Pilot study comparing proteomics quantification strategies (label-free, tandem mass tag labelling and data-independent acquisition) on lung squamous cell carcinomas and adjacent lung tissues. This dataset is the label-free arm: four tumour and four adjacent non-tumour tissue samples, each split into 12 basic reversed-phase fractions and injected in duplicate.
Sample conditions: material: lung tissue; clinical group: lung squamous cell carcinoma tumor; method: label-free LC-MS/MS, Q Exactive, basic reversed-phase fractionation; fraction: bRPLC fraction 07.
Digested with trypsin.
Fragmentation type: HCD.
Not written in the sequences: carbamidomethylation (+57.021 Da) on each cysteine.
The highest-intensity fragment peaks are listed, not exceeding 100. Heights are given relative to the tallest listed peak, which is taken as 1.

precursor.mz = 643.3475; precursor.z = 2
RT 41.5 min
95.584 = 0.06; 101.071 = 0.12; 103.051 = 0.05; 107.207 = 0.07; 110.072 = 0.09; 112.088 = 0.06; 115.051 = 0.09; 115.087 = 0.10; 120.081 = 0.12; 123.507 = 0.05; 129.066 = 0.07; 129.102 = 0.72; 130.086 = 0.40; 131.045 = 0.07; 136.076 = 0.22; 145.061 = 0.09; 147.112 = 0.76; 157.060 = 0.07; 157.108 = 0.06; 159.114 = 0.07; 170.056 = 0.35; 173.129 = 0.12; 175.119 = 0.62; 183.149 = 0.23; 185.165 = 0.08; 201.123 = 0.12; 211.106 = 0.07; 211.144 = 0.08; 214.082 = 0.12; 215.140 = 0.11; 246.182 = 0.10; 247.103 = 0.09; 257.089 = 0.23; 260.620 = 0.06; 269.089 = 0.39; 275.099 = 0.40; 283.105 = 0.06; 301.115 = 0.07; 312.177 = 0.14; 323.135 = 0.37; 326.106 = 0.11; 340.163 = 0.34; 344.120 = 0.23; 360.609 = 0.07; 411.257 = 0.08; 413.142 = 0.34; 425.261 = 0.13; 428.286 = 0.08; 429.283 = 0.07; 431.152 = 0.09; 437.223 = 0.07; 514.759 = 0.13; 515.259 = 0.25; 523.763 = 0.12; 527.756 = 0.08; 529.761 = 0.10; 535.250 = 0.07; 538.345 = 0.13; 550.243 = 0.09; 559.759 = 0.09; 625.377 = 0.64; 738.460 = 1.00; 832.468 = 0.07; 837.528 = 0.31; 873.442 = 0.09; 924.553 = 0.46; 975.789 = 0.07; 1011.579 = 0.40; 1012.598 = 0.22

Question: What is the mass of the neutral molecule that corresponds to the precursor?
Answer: That works out to 1284.680 Da: (m/z − 1.00728) × 2.

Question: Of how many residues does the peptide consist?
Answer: Its length is 12 residues.

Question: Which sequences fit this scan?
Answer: [Carbamyl]-SGSSSVLSLLHR
Assignment confidence: 99%

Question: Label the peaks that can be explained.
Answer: {"y1": 175.119, "y2": 312.177, "y3": 425.261, "y4": 538.345, "y5": 625.377, "y6": 738.460, "y7": 837.528, "y8": 924.553, "b1": 131.045, "b3": 275.099, "y1-H2O": 157.108, "b2-H2O": 170.056, "b3-H2O": 257.089, "b4-H2O": 344.120, "b5-H2O": 431.152, "a1": 103.051, "a3": 247.103, "internal GS": 145.061, "internal LS-CO": 173.129, "internal LS": 201.123, "immonium H": 110.072, "immonium R-NH3": 112.088}

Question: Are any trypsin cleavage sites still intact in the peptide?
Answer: No.

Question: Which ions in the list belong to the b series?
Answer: b1 and b3.